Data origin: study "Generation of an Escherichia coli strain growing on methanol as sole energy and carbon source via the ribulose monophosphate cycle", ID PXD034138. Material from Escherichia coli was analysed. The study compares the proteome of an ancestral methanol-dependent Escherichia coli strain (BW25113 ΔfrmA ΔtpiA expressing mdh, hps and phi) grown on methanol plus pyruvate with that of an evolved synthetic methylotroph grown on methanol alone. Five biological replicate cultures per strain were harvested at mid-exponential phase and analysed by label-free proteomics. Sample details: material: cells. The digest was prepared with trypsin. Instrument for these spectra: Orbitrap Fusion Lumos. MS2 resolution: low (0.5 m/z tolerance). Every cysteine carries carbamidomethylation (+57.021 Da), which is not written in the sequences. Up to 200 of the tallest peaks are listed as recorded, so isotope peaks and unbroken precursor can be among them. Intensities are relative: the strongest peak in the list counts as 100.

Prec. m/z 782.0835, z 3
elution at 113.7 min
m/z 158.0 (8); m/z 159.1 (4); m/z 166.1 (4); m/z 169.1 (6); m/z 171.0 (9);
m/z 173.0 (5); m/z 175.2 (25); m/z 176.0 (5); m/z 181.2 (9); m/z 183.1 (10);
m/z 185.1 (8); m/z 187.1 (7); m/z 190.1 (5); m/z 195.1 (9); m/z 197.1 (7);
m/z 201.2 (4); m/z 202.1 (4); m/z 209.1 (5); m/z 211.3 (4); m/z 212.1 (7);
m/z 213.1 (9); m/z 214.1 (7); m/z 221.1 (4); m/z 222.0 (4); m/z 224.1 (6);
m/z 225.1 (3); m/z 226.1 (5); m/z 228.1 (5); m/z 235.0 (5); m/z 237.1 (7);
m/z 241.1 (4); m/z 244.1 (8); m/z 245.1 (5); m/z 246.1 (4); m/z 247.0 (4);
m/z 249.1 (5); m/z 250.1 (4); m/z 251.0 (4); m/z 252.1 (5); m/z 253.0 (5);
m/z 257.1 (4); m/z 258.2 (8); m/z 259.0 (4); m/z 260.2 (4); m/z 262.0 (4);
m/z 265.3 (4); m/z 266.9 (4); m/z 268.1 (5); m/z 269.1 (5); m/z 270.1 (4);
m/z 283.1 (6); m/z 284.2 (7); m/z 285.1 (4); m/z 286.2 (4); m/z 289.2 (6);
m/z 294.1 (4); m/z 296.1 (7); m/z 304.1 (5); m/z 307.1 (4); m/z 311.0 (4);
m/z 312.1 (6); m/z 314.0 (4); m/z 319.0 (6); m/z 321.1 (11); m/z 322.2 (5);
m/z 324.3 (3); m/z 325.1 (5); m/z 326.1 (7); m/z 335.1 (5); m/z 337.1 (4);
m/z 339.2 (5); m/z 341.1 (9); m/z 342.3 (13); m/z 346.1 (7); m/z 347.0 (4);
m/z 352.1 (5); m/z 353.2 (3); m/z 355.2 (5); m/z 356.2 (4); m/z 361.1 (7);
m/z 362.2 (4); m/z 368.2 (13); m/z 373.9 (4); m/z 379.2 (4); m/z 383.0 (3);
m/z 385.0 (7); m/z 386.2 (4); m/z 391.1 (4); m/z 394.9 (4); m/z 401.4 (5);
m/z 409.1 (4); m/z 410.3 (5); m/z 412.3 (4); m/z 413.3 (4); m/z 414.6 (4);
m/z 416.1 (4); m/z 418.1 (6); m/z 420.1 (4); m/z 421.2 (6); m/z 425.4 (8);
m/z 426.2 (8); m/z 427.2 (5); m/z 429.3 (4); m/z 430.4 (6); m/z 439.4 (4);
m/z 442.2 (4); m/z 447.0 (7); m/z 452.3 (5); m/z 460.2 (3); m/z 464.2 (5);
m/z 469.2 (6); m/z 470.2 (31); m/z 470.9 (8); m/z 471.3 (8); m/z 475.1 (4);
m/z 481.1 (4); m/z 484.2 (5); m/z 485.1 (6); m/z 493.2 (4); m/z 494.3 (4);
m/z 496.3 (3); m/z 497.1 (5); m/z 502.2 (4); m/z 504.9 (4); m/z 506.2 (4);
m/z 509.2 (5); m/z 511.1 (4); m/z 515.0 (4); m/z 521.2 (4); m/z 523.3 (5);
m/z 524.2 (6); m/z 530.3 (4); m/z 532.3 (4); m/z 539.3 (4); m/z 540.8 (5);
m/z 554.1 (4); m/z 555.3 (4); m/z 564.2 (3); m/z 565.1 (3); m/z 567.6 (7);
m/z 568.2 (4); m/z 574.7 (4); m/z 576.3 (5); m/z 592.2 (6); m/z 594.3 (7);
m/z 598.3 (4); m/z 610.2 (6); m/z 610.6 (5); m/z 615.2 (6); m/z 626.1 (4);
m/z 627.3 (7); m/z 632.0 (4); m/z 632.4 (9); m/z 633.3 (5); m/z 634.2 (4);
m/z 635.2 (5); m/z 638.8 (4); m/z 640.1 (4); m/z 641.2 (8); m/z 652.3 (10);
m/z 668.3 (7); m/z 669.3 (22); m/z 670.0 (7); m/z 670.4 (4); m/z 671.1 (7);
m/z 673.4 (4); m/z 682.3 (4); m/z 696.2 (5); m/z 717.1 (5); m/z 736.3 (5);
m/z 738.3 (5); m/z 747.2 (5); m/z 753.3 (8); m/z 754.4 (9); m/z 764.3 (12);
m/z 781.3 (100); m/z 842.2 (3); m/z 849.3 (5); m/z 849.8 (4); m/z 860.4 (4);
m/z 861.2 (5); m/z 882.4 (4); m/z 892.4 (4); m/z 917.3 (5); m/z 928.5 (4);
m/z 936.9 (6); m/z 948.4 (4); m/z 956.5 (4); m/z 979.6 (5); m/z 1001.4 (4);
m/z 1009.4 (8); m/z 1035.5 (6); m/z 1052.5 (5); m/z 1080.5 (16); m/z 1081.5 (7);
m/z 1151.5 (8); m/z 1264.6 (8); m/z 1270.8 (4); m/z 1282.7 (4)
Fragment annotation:
mz,ion
175.2,y1
289.2,y2
346.1,y3
747.2,y7
860.4,y8
1151.5,y11
576.3,y11(2+)
668.3,y13(2+)
669.3,b5
1009.4,b9
652.3,b5-NH3
1080.5,y10 or b10
Likeliest peptide: [Carbamyl]-RIINEPTAAALAYGLDKGTGNR
P(correct): 90%
PTMs: carbamylation on the N-terminus
Molecular formula: C100H166N32O33
Theoretical neutral mass: 2343.2295 Da
Intensity explained: 10%
Protein: Chaperone protein DnaK (dnaK, P0A6Z0)
Residues: 167-188
Species: Escherichia coli